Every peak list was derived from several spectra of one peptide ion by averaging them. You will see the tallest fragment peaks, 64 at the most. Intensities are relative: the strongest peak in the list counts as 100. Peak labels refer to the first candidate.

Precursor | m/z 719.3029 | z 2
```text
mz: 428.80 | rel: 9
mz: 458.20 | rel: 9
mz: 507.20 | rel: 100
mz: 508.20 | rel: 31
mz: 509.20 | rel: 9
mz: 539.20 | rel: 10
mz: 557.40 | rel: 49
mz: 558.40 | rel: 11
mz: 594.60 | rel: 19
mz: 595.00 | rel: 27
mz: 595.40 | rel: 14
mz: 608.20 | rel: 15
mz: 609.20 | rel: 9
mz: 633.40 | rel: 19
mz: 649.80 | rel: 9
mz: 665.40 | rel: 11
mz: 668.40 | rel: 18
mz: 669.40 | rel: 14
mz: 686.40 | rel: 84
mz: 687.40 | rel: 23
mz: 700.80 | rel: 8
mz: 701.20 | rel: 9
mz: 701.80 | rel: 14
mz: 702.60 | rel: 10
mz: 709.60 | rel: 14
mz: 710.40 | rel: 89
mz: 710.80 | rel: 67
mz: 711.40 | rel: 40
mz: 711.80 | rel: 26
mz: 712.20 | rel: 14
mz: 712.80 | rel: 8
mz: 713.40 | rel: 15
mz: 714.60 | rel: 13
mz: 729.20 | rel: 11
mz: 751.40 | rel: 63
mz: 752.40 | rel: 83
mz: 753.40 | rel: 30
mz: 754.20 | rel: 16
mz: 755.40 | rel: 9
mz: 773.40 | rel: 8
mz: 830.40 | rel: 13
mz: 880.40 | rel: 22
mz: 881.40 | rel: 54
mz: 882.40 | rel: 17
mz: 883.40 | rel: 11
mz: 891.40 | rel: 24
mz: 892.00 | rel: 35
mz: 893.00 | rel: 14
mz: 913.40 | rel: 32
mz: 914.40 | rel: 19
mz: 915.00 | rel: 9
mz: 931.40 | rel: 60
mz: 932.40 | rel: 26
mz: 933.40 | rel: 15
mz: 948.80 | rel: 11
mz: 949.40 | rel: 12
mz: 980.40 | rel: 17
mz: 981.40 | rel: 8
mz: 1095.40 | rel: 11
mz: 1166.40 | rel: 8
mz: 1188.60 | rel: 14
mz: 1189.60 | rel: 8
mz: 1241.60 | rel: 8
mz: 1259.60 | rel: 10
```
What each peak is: 507.20 (y4) | 608.20 (y5) | 665.40 (y6) | 752.40 (y7) | 881.40 (y8) | 980.40 (y9) | 1095.40 (y10) | 1166.40 (y11) | 458.20 (b5) | 557.40 (b6) | 686.40 (b7) | 773.40 (b8) | 830.40 (b9) | 931.40 (b10) | 1188.60 (b12) | 1259.60 (b13) | 668.40 (b7-H2O) | 1241.60 (b13-H2O) | 710.40 (prec-H2O++) | 508.20 (y4 isotope) | 558.40 (b6 isotope) | 687.40 (b7 isotope) | 753.40 (y7 isotope) | 882.40 (y8 isotope) | 932.40 (b10 isotope) | 981.40 (y9 isotope) | 1189.60 (b12 isotope)
Peptide candidates:
1) GLTADVESGTPC[+57.0215]AC[+57.0215]	very high
Formula: C56H92N16O24S2 | Bonds covered: 10 of 13 | Order not shown by the fragments: G1-T3, P11-C12

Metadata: The material is from Danio rerio. Tandem mass spectra were obtained by CID. Low-resolution MS/MS; allow 0.5 m/z on fragment masses.